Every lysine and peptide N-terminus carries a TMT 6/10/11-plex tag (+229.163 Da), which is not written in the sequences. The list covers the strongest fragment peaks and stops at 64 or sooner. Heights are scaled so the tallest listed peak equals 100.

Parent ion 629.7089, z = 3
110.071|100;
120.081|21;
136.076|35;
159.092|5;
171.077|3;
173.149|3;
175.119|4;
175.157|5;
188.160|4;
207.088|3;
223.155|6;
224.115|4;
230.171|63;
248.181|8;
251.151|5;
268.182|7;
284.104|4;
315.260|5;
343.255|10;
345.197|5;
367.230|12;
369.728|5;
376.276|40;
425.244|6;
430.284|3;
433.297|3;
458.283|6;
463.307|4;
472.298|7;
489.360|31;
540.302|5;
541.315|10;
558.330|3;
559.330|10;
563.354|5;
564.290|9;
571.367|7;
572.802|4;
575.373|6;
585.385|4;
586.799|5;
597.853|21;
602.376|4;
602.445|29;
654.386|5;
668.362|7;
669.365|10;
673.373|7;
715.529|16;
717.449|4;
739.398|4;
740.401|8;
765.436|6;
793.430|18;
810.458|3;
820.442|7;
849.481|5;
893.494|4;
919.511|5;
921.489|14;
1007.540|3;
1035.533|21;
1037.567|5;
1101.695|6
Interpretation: LESAYQNHLILK 0.99
Modifications: only the fixed ones | Formula: C81[13C]8H145N19[15N]2O23 | Precursor mass error: +0.9 ppm | Explained intensity: 62% | Cleavages seen: 10 of 11 | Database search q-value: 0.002 | From protein: Anoctamin-10 (ANO10, Q9NW15) | Protein positions: 392-403 | Neutral mass: 1886.105 Da
Fragment ions:
- imm(H), 110.071
- imm(Y), 136.076
- int HL-CO, 223.155
- tag ion, 230.171
- int HL, 251.151
- a1, 315.260
- b1, 343.255
- y1, 376.276
- b2, 472.298
- y2, 489.360
- b3-H2O, 541.315
- b3, 559.330
- b8^2+, 586.799
- y3, 602.445
- y4, 715.529
- a5, 765.436
- b5, 793.430
- a6, 893.494
- b6, 921.489
- a7, 1007.540
- b7, 1035.533

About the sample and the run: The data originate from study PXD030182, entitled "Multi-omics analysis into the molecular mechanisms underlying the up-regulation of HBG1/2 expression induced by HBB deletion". This sample is of Homo sapiens origin. Experimental condition: strain: HUDEP2; material: cells; mixed conditions: wild type and HBB knockout. Proteins were proteolysed with trypsin. MS/MS on LTQ Orbitrap, fragmentation by HCD.